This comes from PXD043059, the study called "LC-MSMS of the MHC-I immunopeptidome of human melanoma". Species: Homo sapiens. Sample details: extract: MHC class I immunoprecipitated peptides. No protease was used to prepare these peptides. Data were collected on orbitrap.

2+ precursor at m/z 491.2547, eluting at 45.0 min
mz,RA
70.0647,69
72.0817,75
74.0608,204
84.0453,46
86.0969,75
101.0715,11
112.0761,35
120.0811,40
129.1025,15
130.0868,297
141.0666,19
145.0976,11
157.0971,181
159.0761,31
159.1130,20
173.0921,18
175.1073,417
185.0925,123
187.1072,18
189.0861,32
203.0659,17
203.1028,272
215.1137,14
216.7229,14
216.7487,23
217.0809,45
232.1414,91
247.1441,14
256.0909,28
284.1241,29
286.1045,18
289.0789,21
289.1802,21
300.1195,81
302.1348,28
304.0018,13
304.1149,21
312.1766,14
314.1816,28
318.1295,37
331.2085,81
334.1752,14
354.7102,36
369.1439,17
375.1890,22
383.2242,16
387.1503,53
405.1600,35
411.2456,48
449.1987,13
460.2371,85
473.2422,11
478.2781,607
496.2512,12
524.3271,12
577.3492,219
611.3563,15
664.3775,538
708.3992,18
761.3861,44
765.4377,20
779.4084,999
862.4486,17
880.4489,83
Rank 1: TTDSVFVGR
Match confidence: 0.99
Calculated mass: 980.4927 Da
Matched intensity: 81%
Bond coverage: 7 of 8
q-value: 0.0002
From protein: Protein TANC1 (TANC1, Q9C0D5)
Location: 380-388
Observed mass: 980.495 Da
Order taken from the database: G8-R9
Fragment assignments: 72.0817 imm. V; 74.0608 a1; 120.0811 imm. F; 129.1025 internal VG-CO; 157.0971 internal VG; 159.1130 internal SV-CO; 175.1073 a2; 185.0925 b2-H2O; 187.1072 internal SV; 189.0861 internal TD-CO; 203.0659 internal DS; 203.1028 b2; 215.1137 y2-NH3; 217.0809 internal TD; 232.1414 y2; 247.1441 internal VF; 284.1241 internal DSV-H2O; 286.1045 internal TDS-H2O; 289.1802 y5^2; 300.1195 b3-H2O; 302.1348 internal DSV; 304.1149 internal TDS; 314.1816 y3-NH3; 318.1295 b3; 331.2085 y3; 334.1752 internal SVF; 387.1503 b4-H2O; 405.1600 b4; 478.2781 y4; 577.3492 y5; 664.3775 y6; 761.3861 y7-H2O; 779.4084 y7; 862.4486 y8-H2O; 880.4489 y8